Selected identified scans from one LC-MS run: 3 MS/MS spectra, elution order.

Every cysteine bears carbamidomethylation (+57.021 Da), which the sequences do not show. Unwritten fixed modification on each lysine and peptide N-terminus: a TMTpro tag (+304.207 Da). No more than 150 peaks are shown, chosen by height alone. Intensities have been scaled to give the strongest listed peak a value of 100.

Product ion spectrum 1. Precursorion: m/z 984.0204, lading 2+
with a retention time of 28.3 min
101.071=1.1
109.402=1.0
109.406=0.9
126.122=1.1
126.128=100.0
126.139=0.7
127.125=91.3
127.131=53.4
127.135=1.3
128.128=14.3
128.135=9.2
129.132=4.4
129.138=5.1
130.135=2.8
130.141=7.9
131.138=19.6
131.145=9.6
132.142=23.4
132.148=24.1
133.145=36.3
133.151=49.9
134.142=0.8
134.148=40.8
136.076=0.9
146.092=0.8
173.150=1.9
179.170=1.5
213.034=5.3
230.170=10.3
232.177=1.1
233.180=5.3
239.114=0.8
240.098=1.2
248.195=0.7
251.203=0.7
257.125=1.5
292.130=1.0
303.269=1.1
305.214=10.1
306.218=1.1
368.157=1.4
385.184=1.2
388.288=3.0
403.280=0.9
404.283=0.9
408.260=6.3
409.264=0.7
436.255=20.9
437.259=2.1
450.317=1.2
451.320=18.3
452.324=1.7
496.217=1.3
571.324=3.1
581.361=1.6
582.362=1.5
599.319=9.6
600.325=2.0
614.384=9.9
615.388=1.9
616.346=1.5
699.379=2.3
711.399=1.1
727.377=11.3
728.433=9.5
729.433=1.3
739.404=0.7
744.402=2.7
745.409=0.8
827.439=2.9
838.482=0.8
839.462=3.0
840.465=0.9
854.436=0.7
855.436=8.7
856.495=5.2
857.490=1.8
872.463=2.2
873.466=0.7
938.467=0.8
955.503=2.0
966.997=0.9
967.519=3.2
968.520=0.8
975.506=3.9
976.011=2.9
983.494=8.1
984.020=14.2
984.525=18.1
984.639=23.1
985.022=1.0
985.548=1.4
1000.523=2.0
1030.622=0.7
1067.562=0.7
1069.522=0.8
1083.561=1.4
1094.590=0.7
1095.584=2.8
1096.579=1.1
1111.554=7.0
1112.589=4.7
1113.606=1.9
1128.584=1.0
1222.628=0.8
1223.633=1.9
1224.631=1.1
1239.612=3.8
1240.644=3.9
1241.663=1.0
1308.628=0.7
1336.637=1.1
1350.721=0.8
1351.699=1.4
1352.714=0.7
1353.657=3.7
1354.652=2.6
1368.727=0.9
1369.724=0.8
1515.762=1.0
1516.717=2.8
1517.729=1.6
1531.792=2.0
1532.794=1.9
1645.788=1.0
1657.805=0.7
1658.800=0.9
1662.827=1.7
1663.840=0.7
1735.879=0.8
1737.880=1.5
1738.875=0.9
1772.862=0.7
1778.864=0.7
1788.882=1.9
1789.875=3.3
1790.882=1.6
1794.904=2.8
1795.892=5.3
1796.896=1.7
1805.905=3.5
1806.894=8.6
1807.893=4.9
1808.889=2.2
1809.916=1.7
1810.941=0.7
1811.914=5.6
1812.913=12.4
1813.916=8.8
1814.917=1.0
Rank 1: MYQQQQQNYK
Reliability: 99%
Fragment annotation: {"126.128": "reporter ion", "127.125": "reporter ion", "127.131": "reporter ion", "133.151": "reporter ion", "134.148": "reporter ion", "133.145": "reporter ion", "132.148": "reporter ion", "132.142": "reporter ion", "436.255": "b1", "131.138": "reporter ion", "451.320": "y1", "984.525": "parent²⁺ isotope", "128.128": "reporter ion", "984.020": "parent²⁺", "727.377": "b3", "305.214": "tag ion", "614.384": "y2", "599.319": "b2", "131.145": "reporter ion", "728.433": "y3", "128.135": "reporter ion", "855.436": "b4", "130.141": "reporter ion", "1111.554": "b6", "408.260": "a1", "129.138": "reporter ion", "129.132": "reporter ion", "975.506": "parent-NH3²⁺", "1239.612": "b7", "1353.657": "b8", "967.519": "y5-NH3", "571.324": "a2", "839.462": "y4-NH3", "827.439": "a4", "976.011": "parent-NH3²⁺ isotope", "130.135": "reporter ion", "1516.717": "b9", "1095.584": "y6-NH3", "1354.652": "b8 isotope", "699.379": "a3", "437.259": "b1 isotope", "600.325": "b2 isotope", "1531.792": "y9", "1223.633": "y7-NH3", "1532.794": "y9 isotope", "615.388": "y2 isotope", "452.324": "y1 isotope", "1517.729": "b9 isotope", "257.125": "internal-QQ", "1351.699": "y8-NH3", "1083.561": "a6", "729.433": "y3 isotope", "127.135": "reporter ion", "385.184": "internal-QQQ", "711.399": "y3-NH3", "306.218": "tag ion isotope", "126.122": "reporter ion", "1336.637": "b8-NH3", "1224.631": "y7-NH3 isotope", "1096.579": "y6-NH3 isotope", "101.071": "imm Q", "985.022": "parent²⁺ 2nd isotope", "292.130": "internal-YQ", "136.076": "imm Y", "1368.727": "y8", "840.465": "y4-NH3 isotope", "1369.724": "y8 isotope", "968.520": "y5-NH3 isotope", "134.142": "reporter ion", "409.264": "a1 isotope", "1352.714": "y8-NH3 isotope"}

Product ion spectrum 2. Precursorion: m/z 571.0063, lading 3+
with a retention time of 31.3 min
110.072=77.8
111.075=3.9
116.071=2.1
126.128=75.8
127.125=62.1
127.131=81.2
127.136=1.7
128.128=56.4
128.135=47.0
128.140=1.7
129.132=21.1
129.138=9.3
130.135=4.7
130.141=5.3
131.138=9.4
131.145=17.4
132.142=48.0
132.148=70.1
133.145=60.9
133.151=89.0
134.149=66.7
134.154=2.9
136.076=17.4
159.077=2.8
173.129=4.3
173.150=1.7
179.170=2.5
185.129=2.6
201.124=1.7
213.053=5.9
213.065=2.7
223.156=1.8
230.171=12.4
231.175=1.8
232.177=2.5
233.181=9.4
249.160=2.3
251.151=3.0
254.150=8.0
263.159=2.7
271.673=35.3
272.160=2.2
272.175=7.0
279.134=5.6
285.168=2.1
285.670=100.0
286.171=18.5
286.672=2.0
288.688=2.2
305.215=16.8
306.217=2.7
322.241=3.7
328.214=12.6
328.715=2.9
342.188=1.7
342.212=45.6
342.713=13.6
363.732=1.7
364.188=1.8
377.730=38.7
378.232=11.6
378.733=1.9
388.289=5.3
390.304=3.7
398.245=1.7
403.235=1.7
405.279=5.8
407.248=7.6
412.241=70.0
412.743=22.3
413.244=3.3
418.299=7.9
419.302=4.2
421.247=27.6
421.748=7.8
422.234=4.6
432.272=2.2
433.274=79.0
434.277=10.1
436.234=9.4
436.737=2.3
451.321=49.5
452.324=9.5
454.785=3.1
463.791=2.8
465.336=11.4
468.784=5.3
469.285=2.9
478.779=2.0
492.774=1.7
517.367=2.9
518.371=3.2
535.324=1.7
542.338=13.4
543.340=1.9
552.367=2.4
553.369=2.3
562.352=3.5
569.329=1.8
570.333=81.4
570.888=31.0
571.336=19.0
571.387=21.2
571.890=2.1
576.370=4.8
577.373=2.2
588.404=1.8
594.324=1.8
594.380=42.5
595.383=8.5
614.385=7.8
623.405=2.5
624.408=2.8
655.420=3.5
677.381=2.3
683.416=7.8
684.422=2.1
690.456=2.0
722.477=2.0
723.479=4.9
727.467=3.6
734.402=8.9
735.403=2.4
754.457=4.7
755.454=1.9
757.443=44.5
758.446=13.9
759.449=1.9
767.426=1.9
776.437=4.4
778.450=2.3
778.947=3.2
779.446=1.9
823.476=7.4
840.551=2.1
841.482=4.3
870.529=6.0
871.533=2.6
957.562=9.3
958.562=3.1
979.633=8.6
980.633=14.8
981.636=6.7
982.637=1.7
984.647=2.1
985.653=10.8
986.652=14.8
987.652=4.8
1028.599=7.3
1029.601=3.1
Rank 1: QHLASIYE[+14.0157]K
Reliability: 90%
Fragment annotation: {"285.670": "b2²⁺", "133.151": "reporter ion", "127.131": "reporter ion", "433.274": "b1", "110.072": "imm H", "126.128": "reporter ion", "132.148": "reporter ion", "412.241": "b5-H2O²⁺", "134.149": "reporter ion", "127.125": "reporter ion", "133.145": "reporter ion", "128.128": "reporter ion", "451.321": "y1", "132.142": "reporter ion", "128.135": "reporter ion", "342.212": "b3²⁺", "757.443": "y3", "594.380": "y2", "377.730": "b4²⁺", "421.247": "b5²⁺", "412.743": "b5-H2O²⁺ isotope", "129.132": "reporter ion", "286.171": "b2²⁺ isotope", "136.076": "imm Y", "131.145": "reporter ion", "305.215": "tag ion", "758.446": "y3 isotope", "342.713": "b3²⁺ isotope", "542.338": "a2", "378.232": "b4²⁺ isotope", "434.277": "b1 isotope", "452.324": "y1 isotope", "131.138": "reporter ion", "129.138": "reporter ion", "957.562": "y5", "595.383": "y2 isotope", "254.150": "internal-LAS-H2O", "683.416": "b3", "421.748": "b5²⁺ isotope", "823.476": "b5-H2O", "1028.599": "y6", "870.529": "y4", "405.279": "a1", "468.784": "b6-H2O²⁺", "130.141": "reporter ion", "576.370": "y2-H2O", "754.457": "b4", "130.135": "reporter ion", "173.129": "internal-SI-CO", "841.482": "b5", "111.075": "imm H isotope", "655.420": "a3", "413.244": "b5-H2O²⁺ 2nd isotope", "958.562": "y5 isotope", "1029.601": "y6 isotope", "251.151": "internal-HL", "134.154": "reporter ion", "469.285": "b6-H2O²⁺ isotope", "159.077": "internal-AS", "306.217": "tag ion isotope", "871.533": "y4 isotope", "185.129": "internal-LA", "288.688": "y2-H2O²⁺", "577.373": "y2-H2O isotope", "272.160": "internal-LAS", "684.422": "b3 isotope", "286.672": "b2²⁺ 2nd isotope", "378.733": "b4²⁺ 2nd isotope", "755.454": "b4 isotope", "759.449": "y3 2nd isotope", "543.340": "a2 isotope", "364.188": "internal-SIY", "223.156": "internal-HL-CO", "128.140": "reporter ion", "201.124": "internal-SI", "127.136": "reporter ion"}

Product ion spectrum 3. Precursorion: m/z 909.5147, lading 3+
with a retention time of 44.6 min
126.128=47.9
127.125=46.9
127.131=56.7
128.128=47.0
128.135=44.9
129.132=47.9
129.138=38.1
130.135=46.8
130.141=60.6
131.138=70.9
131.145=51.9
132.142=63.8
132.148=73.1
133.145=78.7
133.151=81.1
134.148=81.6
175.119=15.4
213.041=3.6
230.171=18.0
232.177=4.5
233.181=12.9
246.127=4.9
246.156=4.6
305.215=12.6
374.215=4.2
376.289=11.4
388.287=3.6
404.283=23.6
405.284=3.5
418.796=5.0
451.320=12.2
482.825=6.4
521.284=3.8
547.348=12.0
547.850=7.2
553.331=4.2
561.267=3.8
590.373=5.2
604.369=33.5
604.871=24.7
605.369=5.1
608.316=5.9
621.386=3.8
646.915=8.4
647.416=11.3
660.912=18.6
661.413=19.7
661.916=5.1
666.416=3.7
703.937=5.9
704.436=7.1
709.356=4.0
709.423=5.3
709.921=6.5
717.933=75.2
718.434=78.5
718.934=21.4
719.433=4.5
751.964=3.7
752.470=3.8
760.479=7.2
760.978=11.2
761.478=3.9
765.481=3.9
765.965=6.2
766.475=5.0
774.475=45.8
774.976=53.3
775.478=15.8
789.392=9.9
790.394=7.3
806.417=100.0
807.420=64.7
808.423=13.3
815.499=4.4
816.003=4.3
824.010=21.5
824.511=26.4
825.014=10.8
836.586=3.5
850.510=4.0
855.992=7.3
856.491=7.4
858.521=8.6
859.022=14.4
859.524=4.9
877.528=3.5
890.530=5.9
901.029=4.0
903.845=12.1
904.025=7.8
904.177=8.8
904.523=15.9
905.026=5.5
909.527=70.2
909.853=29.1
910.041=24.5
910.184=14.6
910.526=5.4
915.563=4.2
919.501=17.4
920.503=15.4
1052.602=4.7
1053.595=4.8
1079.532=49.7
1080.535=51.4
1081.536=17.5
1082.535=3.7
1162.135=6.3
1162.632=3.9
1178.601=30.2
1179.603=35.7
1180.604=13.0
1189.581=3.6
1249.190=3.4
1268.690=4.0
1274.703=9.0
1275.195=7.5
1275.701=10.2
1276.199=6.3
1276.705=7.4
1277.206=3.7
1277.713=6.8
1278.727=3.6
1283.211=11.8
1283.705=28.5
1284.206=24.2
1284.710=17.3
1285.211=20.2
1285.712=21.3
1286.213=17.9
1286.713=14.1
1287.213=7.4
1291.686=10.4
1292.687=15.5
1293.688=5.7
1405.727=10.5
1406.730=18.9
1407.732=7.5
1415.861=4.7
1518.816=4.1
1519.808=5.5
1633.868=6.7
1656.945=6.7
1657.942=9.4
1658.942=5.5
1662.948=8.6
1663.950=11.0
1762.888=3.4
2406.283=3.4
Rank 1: VKQENLNLVCIPTSFQAR as its M+1 isotope
Reliability: 90%
Fragment annotation: {"806.417": "y7", "134.148": "reporter ion", "133.151": "reporter ion", "133.145": "reporter ion", "718.434": "b7²⁺ isotope", "717.933": "b7²⁺", "132.148": "reporter ion", "131.138": "reporter ion", "807.420": "y7 isotope", "132.142": "reporter ion", "130.141": "reporter ion", "127.131": "reporter ion", "774.976": "b8²⁺ isotope", "131.145": "reporter ion", "1080.535": "y9 isotope", "1079.532": "y9", "126.128": "reporter ion", "129.132": "reporter ion", "128.128": "reporter ion", "127.125": "reporter ion", "130.135": "reporter ion", "774.475": "b8²⁺", "128.135": "reporter ion", "129.138": "reporter ion", "1179.603": "y10 isotope", "604.369": "b5²⁺", "1178.601": "y10", "824.511": "b9²⁺ isotope", "604.871": "b5²⁺ isotope", "404.283": "b1", "824.010": "b9²⁺", "718.934": "b7²⁺ 2nd isotope", "661.413": "b6²⁺ isotope", "1406.730": "y12 isotope", "660.912": "b6²⁺", "1081.536": "y9 2nd isotope", "919.501": "y8", "904.523": "b10²⁺ isotope", "775.478": "b8²⁺ 2nd isotope", "1292.687": "y11 isotope", "920.503": "y8 isotope", "175.119": "y1", "808.423": "y7 2nd isotope", "1180.604": "y10 2nd isotope", "305.215": "tag ion", "547.348": "b4²⁺", "376.289": "a1", "825.014": "b9²⁺ 2nd isotope", "1405.727": "y12", "1291.686": "y11", "789.392": "y7-NH3", "904.025": "b10²⁺", "1407.732": "y12 2nd isotope", "790.394": "y7-NH3 isotope", "547.850": "b4²⁺ isotope", "709.921": "b7-NH3²⁺ isotope", "482.825": "b3²⁺", "765.965": "b8-NH3²⁺", "608.316": "y5", "1293.688": "y11 2nd isotope", "905.026": "b10²⁺ 2nd isotope", "1519.808": "y13 isotope", "709.423": "b7-NH3²⁺", "661.916": "b6²⁺ 2nd isotope", "605.369": "b5²⁺ 2nd isotope", "418.796": "b2²⁺", "246.156": "y2", "719.433": "b7²⁺ 3rd isotope", "815.499": "b9-NH3²⁺", "816.003": "b9-NH3²⁺ isotope", "374.215": "y3", "1518.816": "y13", "521.284": "y4", "561.267": "internal-PTSFQ", "1082.535": "y9 3rd isotope", "405.284": "b1 isotope", "836.586": "b2"}

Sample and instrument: The sample was taken from Homo sapiens. Cells heated 3 min at 8 temperatures (41–63 °C), freeze-thaw lysis, soluble fraction digested with Lys-C/trypsin, TMTpro 16-plex labeled (two cell lines per set), HiRIEF fractionation (pI 3-10), nanoLC C18 on Q Exactive HF, DDA top5 HCD. Sample details: material: cells; health: childhood B cell precursor acute lymphoblastic leukemia; extract: soluble protein after heat treatment; fraction: 56. Proteolysis was carried out with trypsin. Instrument = Q Exactive HF; fragmentation = HCD.